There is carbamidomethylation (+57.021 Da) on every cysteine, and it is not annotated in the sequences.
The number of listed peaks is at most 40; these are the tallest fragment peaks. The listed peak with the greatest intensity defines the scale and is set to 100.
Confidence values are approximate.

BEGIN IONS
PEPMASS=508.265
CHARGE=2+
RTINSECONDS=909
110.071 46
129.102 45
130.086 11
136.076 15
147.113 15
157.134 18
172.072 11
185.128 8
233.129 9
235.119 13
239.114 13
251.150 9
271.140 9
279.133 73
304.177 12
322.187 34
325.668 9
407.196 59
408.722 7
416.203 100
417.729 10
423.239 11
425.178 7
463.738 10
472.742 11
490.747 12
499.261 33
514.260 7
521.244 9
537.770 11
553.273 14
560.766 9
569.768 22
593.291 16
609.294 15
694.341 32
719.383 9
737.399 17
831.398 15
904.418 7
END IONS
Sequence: ALHTADKPY
ID confidence: 80%
Lower-ranked matches: none found
Marked peaks: 279.133 y2, 593.291 y5, 694.341 y6, 831.398 y7, 416.203 y7²⁺, 472.742 y8²⁺, 185.128 b2, 322.187 b3, 423.239 b4, 609.294 b6, 737.399 b7, 417.729 b8²⁺, 407.196 y7-H2O²⁺, 463.738 y8-H2O²⁺, 304.177 b3-H2O, 719.383 b7-H2O, 408.722 b8-H2O²⁺, 157.134 a2, 499.261 parent-H2O²⁺, 239.114 internal-HT, 251.150 internal-LH, 425.178 internal-HTAD, 110.071 imm. H, 136.076 imm. Y

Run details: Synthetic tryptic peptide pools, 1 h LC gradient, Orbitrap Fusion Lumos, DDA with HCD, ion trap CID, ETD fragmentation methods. Sample conditions: run type: standard; material: synthetic tryptic peptide pool. Fragmentation = HCD. No biological sample was used; the peptides were synthesised.